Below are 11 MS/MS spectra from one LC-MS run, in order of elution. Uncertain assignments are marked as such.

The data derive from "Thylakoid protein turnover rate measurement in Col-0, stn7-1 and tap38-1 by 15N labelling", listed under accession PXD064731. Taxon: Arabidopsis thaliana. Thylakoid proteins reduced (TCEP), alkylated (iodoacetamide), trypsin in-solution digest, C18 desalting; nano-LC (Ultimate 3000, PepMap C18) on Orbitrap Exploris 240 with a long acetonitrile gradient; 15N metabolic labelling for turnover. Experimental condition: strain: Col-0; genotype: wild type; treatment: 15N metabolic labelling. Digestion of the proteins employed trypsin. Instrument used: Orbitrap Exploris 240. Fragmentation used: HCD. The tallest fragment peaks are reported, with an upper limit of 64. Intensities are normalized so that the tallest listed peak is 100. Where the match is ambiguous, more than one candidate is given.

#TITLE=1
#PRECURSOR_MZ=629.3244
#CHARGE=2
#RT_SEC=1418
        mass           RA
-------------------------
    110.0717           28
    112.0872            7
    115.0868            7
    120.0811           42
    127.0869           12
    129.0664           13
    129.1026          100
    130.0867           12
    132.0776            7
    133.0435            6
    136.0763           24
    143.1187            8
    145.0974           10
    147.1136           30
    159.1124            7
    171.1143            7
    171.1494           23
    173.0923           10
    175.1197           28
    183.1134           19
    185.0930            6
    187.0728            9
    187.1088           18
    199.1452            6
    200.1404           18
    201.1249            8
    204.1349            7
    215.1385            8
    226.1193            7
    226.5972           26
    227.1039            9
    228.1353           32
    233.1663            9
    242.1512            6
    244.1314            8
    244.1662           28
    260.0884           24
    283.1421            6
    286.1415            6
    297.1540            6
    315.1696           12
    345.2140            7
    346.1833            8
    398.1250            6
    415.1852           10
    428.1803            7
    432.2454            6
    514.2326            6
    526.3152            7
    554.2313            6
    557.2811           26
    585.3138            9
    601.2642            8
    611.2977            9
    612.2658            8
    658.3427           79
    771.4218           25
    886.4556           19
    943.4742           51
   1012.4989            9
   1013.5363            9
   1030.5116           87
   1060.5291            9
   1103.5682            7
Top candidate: AGVSGDLPESTPK (confidence 99%)
What each peak is:
  147.1136 y(1)
  244.1662 y(2)
  345.2140 y(3)
  432.2454 y(4)
  658.3427 y(6)
  771.4218 y(7)
  886.4556 y(8)
  943.4742 y(9)
  1030.5116 y(10)
  129.0664 b(2)
  228.1353 b(3)
  315.1696 b(4)
  129.1026 y(1)-H2O
  130.0867 y(1)-NH3
  1012.4989 y(10)-H2O
  297.1540 b(4)-H2O
  200.1404 a(3)
  159.1124 int VS-CO
  187.1088 int VS
  226.1193 int GVS-H2O
  227.1039 int PE
  244.1314 int GVS
  260.0884 int SGD
  286.1415 int GDL
  415.1852 int PEST

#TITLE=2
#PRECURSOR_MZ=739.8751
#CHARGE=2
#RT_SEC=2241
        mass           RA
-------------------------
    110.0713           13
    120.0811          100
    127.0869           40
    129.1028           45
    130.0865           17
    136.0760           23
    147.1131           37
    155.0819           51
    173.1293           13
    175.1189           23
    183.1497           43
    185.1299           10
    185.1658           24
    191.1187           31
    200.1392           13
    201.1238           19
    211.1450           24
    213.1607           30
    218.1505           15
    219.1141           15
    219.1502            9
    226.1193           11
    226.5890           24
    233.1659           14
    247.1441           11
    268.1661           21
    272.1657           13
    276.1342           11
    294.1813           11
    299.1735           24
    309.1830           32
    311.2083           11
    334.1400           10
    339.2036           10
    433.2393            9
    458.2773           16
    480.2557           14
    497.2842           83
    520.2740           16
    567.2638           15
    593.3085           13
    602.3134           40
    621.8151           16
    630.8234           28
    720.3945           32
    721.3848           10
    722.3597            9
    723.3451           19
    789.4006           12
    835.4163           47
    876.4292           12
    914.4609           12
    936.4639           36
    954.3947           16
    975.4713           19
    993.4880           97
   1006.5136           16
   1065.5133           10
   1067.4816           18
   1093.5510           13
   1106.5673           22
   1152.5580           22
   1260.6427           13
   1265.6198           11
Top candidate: FAGPLGTN[+0.9840]SISTNAK (confidence 98%)
What each peak is:
  147.1131 y(1)
  218.1505 y(2)
  433.2393 y(4)
  520.2740 y(5)
  720.3945 y(7)
  835.4163 y(8)
  936.4639 y(9)
  993.4880 y(10)
  1106.5673 y(11)
  602.3134 y(12)^2
  1260.6427 y(13)
  630.8234 y(13)^2
  219.1141 b(2)
  276.1342 b(3)
  129.1028 y(1)-H2O
  130.0865 y(1)-NH3
  200.1392 y(2)-H2O
  201.1238 y(2)-NH3
  975.4713 y(10)-H2O
  593.3085 y(12)-H2O^2
  621.8151 y(13)-H2O^2
  191.1187 a(2)
  127.0869 int GP-CO
  155.0819 int GP
  183.1497 int PL-CO
  211.1450 int PL
  226.1193 int AGP
  268.1661 int GPL
  339.2036 int AGPL
  120.0811 Imm-F

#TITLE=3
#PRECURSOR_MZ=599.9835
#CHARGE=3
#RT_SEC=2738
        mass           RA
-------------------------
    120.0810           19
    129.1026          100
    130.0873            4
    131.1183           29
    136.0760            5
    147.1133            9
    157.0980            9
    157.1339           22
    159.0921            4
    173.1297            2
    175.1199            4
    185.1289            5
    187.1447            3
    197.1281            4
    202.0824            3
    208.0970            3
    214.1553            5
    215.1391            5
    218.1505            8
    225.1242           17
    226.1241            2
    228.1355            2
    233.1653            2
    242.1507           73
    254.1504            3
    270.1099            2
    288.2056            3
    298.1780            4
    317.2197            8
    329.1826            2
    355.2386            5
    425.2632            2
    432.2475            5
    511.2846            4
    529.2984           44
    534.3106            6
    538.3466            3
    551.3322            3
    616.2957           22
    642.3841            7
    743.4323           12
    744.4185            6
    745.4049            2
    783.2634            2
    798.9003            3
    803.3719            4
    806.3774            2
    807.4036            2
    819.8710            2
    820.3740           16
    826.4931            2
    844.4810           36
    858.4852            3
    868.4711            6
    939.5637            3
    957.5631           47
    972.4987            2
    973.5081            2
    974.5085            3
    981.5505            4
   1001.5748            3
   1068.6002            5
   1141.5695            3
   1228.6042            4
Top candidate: AIGTLNSC[+57.0215]LSNELHLR (confidence 98%)
What each peak is:
  175.1199 y(1)
  288.2056 y(2)
  425.2632 y(3)
  538.3466 y(4)
  868.4711 y(7)
  981.5505 y(8)
  1141.5695 y(9)
  1228.6042 y(10)
  807.4036 y(14)^2
  185.1289 b(2)
  242.1507 b(3)
  798.9003 y(14)-NH3^2
  157.1339 a(2)
  214.1553 a(3)
  329.1826 int TLN

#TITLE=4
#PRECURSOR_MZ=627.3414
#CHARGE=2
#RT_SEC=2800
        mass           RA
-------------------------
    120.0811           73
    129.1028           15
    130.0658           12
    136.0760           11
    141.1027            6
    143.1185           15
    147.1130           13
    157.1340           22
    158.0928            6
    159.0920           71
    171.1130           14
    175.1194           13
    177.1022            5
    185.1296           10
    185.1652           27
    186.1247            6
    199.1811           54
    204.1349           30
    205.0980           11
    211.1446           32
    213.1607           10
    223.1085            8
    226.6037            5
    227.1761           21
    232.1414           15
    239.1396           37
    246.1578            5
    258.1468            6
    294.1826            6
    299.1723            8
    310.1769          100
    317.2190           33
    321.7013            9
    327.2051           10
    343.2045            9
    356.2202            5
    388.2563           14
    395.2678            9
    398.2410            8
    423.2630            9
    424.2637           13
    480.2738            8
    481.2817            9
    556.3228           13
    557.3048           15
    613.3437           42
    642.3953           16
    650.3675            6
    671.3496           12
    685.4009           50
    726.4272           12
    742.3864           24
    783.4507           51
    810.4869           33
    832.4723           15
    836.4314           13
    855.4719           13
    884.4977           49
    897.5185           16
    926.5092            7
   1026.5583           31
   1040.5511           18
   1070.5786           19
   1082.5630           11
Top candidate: VASYFPSVNLR with an M+1 precursor (confidence 75%)
What each peak is:
  175.1194 y(1)
  685.4009 y(6)
  343.2045 y(6)^2
  832.4723 y(7)
  1082.5630 y(9)
  171.1130 b(2)
  258.1468 b(3)
  158.0928 y(1)-NH3
  143.1185 a(2)
  120.0811 Imm-F
  136.0760 Imm-Y

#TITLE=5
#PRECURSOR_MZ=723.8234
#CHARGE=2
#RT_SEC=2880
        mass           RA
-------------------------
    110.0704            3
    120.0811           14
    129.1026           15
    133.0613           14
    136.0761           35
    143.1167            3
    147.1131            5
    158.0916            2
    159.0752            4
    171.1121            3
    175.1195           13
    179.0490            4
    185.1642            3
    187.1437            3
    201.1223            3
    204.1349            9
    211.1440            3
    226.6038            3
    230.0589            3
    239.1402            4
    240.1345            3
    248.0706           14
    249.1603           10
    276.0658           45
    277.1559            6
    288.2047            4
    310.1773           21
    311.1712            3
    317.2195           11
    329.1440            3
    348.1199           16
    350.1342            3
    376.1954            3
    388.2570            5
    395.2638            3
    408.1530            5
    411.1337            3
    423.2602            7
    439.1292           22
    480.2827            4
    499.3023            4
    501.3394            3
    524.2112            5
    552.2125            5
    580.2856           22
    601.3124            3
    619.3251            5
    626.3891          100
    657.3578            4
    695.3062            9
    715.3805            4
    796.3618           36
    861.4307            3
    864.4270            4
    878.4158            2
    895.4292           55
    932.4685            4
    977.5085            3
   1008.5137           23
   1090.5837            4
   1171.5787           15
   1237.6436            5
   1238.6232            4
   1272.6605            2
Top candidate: N[+0.9840]C[+57.0215]YIVTDGFSGGR (confidence 99%)
What each peak is:
  175.1195 y(1)
  376.1954 y(4)
  580.2856 y(6)
  695.3062 y(7)
  796.3618 y(8)
  895.4292 y(9)
  1008.5137 y(10)
  1171.5787 y(11)
  276.0658 b(2)
  439.1292 b(3)
  552.2125 b(4)
  158.0916 y(1)-NH3
  248.0706 a(2)
  411.1337 a(3)
  201.1223 int VT
  249.1603 int YI-CO
  277.1559 int YI
  120.0811 Imm-F
  136.0761 Imm-Y

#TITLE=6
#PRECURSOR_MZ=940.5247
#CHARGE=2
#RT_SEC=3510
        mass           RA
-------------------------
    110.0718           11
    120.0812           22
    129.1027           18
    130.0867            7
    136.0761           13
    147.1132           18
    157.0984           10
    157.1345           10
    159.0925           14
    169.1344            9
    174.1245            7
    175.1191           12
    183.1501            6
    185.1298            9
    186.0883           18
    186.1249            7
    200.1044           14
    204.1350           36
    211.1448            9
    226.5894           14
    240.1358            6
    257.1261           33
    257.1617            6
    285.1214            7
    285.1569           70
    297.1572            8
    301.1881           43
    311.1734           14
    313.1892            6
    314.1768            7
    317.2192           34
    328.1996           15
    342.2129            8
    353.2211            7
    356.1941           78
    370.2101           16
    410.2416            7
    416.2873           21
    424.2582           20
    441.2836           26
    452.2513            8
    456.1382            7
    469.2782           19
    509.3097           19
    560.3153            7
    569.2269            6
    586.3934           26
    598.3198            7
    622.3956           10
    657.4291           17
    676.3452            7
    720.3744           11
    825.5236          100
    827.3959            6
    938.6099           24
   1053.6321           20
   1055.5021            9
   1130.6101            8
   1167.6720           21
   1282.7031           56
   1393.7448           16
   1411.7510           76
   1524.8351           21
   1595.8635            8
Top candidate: VGQAIEN[+0.9840]NDLPAAGLVLGK (confidence 85%); else VGQAIENN[+0.9840]DLPAAGLVLGK (confidence 5%)
Localization is not certain.
What each peak is under the best match:
  147.1132 y(1)
  204.1350 y(2)
  317.2192 y(3)
  416.2873 y(4)
  586.3934 y(6)
  657.4291 y(7)
  825.5236 y(9)
  938.6099 y(10)
  1053.6321 y(11)
  1167.6720 y(12)
  1282.7031 y(13)
  1411.7510 y(14)
  1524.8351 y(15)
  1595.8635 y(16)
  157.0984 b(2)
  285.1569 b(3)
  356.1941 b(4)
  469.2782 b(5)
  598.3198 b(6)
  827.3959 b(8)
  1055.5021 b(10)
  130.0867 y(1)-NH3
  186.1249 y(2)-H2O
  1393.7448 y(14)-H2O
  452.2513 b(5)-NH3
  129.1027 a(2)
  257.1617 a(3)
  328.1996 a(4)
  441.2836 a(5)
  157.1345 int AI-CO
  183.1501 int LP-CO
  185.1298 int AI
  186.0883 int GQ
  200.1044 int QA
  211.1448 int LP
  240.1358 int PAA
  257.1261 int GQA
  297.1572 int PAAG
  313.1892 int QAI
  353.2211 int LPAA
  370.2101 int GQAI
  410.2416 int PAAGL
  509.3097 int PAAGLV

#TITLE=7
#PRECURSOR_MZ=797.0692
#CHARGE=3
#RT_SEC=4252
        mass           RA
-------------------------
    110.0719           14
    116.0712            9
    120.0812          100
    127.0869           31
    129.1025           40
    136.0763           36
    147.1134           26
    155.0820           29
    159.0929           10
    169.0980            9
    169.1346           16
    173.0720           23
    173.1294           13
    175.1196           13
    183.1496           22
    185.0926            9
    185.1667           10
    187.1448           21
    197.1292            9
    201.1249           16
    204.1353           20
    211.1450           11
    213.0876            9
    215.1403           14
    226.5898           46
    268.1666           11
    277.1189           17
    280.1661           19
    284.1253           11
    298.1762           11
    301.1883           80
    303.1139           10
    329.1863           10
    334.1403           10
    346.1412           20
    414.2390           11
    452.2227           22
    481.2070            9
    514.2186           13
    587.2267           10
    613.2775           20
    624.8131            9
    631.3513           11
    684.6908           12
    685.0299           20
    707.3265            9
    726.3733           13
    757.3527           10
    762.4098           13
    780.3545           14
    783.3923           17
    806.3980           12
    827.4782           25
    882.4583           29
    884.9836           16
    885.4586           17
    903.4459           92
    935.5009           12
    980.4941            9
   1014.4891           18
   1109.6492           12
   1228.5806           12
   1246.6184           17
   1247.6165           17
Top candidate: PETGEVIGVFESLQPSDTDLGAK (confidence 90%)
What each peak is:
  147.1134 y(1)
  806.3980 y(8)
  903.4459 y(9)
  452.2227 y(9)^2
  514.2186 b(5)
  613.2775 b(6)
  726.3733 b(7)
  783.3923 b(8)
  882.4583 b(9)
  129.1025 y(1)-H2O
  201.1249 y(2)-NH3
  1014.4891 y(10)-NH3
  329.1863 int SLQ
  120.0812 Imm-F

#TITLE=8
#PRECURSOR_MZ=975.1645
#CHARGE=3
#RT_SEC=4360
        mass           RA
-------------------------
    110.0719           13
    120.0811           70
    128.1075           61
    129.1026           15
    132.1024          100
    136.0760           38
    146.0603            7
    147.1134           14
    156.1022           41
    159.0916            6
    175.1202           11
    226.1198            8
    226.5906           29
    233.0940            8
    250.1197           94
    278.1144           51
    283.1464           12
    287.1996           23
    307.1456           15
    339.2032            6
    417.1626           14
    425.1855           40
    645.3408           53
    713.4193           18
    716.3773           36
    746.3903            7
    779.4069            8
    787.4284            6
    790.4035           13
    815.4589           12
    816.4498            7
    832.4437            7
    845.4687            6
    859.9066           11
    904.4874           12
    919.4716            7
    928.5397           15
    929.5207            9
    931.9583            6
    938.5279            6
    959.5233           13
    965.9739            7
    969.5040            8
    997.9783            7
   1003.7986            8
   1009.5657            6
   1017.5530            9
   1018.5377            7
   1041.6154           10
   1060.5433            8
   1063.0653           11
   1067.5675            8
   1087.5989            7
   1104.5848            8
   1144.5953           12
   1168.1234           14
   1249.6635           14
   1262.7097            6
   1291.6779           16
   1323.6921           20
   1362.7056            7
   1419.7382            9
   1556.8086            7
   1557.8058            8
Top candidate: NYFYSDVLNHIASHGYILVAPQLC[+57.0215]K with an M+1 precursor (confidence 99%)
What each peak is:
  147.1134 y(1)
  307.1456 y(2)
  645.3408 y(5)
  716.3773 y(6)
  815.4589 y(7)
  928.5397 y(8)
  1041.6154 y(9)
  1556.8086 y(14)
  1017.5530 y(18)^2
  1168.1234 y(21)^2
  1249.6635 y(22)^2
  278.1144 b(2)
  425.1855 b(3)
  859.9066 b(15)^2
  997.9783 b(17)^2
  129.1026 y(1)-H2O
  250.1197 a(2)
  226.1198 int PQ
  339.2032 int PQL
  110.0719 Imm-H
  120.0811 Imm-F
  136.0760 Imm-Y
  1557.8058 y(14) iso1

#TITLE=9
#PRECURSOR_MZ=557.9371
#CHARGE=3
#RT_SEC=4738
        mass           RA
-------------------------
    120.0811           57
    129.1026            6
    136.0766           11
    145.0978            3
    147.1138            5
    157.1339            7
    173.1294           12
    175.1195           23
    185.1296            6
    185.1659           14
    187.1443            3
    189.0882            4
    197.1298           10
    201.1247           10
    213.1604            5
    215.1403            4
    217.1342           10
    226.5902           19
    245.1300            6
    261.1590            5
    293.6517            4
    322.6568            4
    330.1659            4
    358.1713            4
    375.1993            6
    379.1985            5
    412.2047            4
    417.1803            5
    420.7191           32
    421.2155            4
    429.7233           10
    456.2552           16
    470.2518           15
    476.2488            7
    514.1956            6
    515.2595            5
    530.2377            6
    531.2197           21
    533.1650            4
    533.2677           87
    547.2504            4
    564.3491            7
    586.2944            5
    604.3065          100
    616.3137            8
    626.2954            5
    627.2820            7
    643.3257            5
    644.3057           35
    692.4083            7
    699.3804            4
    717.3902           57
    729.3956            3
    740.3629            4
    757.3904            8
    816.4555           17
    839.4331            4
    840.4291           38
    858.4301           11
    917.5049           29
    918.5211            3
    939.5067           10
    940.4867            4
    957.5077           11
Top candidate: SEEEEDFLQYLLR with an M+1 precursor (confidence 40%)
What each peak is:
  175.1195 y(1)
  564.3491 y(4)
  692.4083 y(5)
  189.0882 a(2)
  120.0811 Imm-F
  136.0766 Imm-Y

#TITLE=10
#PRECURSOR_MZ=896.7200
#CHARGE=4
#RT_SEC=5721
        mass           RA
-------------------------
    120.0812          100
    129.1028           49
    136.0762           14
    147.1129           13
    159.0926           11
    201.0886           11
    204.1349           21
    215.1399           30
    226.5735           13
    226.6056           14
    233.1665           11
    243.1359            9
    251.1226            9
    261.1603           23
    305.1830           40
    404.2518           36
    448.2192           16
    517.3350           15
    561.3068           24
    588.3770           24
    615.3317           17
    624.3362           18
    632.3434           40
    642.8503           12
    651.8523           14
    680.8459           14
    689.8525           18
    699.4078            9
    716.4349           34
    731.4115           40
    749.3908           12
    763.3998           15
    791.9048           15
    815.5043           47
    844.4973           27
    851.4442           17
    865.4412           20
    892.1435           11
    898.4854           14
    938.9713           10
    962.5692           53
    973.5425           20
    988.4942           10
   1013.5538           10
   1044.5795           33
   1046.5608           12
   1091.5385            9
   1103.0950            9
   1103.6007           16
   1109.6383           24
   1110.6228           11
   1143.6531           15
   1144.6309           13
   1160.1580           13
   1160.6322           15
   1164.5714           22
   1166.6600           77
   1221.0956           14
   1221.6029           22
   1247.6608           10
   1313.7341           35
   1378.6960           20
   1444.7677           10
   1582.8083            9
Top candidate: FKDPENTTLYILDKFDGNSELVAELVALN[-17.0265]GFK (confidence 40%)
What each peak is:
  147.1129 y(1)
  448.2192 y(4)
  561.3068 y(5)
  632.3434 y(6)
  731.4115 y(7)
  844.4973 y(8)
  973.5425 y(9)
  1044.5795 y(10)
  1143.6531 y(11)
  1164.5714 b(20)^2
  1221.0956 b(21)^2
  129.1028 y(1)-H2O
  1091.5385 b(19)-NH3^2
  120.0812 Imm-F
  136.0762 Imm-Y
  1221.6029 b(21)^2 iso1

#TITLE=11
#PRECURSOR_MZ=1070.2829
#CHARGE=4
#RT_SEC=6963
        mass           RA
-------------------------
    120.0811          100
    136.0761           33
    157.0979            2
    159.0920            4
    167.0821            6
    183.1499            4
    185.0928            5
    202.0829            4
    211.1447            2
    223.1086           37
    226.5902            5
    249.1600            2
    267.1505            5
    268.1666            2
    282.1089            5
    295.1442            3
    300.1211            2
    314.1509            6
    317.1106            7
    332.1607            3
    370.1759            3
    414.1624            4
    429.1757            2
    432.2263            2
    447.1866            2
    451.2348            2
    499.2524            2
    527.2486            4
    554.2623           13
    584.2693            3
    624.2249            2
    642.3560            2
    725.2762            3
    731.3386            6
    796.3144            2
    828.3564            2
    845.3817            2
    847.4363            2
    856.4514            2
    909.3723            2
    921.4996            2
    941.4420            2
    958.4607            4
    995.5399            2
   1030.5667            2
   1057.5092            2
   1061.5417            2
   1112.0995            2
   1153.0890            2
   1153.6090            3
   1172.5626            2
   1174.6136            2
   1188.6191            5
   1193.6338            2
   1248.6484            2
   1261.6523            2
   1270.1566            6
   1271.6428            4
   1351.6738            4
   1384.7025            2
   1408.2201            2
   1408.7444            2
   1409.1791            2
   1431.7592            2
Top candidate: SNDPIGFNIVDVLAWGSIGHIVAYYILATSSNGYDPSFFG with an M+1 precursor (confidence 55%); else SNDPIGFNIVDVLAWGSIGHIVAYYILATSSN[+0.9840]GYDPSFFG (confidence 35%)
The extra dalton could be deamidation or an isotope peak.
What each peak is under the best match:
  223.1086 y(2)
  370.1759 y(3)
  554.2623 y(5)
  202.0829 b(2)
  317.1106 b(3)
  414.1624 b(4)
  527.2486 b(5)
  584.2693 b(6)
  731.3386 b(7)
  845.3817 b(8)
  958.4607 b(9)
  1172.5626 b(11)
  1271.6428 b(12)
  1384.7025 b(13)
  1188.6191 b(23)^2
  1270.1566 b(24)^2
  1351.6738 b(25)^2
  1408.2201 b(26)^2
  828.3564 b(8)-NH3
  941.4420 b(9)-NH3
  1261.6523 b(24)-NH3^2
  499.2524 a(5)
  157.0979 int PS-CO
  167.0821 int PS-H2O
  183.1499 int PI-CO
  185.0928 int PS
  211.1447 int PI
  267.1505 int FF-CO
  268.1666 int PIG
  282.1089 int DPS-H2O
  295.1442 int FF
  300.1211 int DPS
  314.1509 int PSF-H2O
  332.1607 int PSF
  432.2263 int IGFN
  447.1866 int DPSF
  120.0811 Imm-F
  136.0761 Imm-Y
  159.0920 Imm-W